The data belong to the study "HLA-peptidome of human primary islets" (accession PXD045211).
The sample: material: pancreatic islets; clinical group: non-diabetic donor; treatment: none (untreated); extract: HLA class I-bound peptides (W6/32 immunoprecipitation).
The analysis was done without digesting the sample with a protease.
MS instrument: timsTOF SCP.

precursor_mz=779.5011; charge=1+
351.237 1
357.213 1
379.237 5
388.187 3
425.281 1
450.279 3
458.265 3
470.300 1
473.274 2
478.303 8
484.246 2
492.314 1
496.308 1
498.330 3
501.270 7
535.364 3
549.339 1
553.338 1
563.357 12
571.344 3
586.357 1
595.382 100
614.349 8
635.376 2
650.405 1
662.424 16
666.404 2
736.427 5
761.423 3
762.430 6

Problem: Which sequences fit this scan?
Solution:
1) LAPPALVV (secure)

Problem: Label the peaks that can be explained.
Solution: 351.237 -> a4+; 379.237 -> b4+; 450.279 -> b5+; 478.303 -> PPALV internal; 498.330 -> y5+; 535.364 -> a6+; 563.357 -> b6+; 595.382 -> y6+; 662.424 -> b7+

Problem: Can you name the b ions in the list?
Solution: b4, b5, b6 and b7.

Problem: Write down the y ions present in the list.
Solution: y5 and y6.

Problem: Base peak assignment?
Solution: The peak at m/z 595.382 comes from y6+, that is, the last 6 residues (PPALVV), charge 1+.

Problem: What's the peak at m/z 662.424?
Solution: The annotation at m/z 662.424 is b7+, which stands for the first 7 residues (LAPPALV), charge 1+.